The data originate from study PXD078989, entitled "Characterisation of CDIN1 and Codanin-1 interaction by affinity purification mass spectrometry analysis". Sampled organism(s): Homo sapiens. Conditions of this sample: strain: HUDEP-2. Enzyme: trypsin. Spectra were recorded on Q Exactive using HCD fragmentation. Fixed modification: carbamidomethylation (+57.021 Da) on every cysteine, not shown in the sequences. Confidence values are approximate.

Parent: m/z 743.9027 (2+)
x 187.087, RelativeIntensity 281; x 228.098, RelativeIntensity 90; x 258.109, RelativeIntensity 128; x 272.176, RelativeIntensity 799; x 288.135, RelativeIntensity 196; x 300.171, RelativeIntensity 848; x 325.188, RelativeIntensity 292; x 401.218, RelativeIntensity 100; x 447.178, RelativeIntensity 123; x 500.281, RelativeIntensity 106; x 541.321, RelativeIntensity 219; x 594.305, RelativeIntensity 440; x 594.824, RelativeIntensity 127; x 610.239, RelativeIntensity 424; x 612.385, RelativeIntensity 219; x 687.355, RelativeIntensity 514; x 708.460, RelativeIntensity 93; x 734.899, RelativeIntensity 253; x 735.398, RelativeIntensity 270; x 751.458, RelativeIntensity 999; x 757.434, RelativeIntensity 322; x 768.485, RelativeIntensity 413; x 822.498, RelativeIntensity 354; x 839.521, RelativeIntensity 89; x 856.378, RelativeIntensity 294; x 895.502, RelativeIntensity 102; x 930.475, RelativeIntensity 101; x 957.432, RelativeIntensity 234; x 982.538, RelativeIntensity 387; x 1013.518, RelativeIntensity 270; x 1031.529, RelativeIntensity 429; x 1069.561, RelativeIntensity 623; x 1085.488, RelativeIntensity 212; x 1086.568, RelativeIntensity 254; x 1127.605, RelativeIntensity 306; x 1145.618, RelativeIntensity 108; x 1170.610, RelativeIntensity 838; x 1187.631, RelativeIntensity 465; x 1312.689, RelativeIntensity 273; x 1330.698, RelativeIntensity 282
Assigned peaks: y6-NH3 (751.458), b2 (300.171), y10-NH3 (1170.610), a2 (272.176), y9-NH3 (1069.561), y11++ (687.355), y10 (1187.631), y6 (768.485), y7-NH3 (822.498), int. PLN (325.188), b11 (1312.689), parent-H2O++ M+1 (735.398), parent-H2O++ (734.899), y4-NH3 (541.321), int. WT (288.135), y8++ (500.281), b3 (401.218), y7 (839.521)
Possible identities:
1. LWTSCAPLNIRR	almost certain
PTMs: only the fixed ones | Molecular formula: C65H107N21O17S | Explained intensity: 59% | Bond coverage: 7 of 11 | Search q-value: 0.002 | Taxon: Homo sapiens | Order not fixed by the main ion series: P7-R11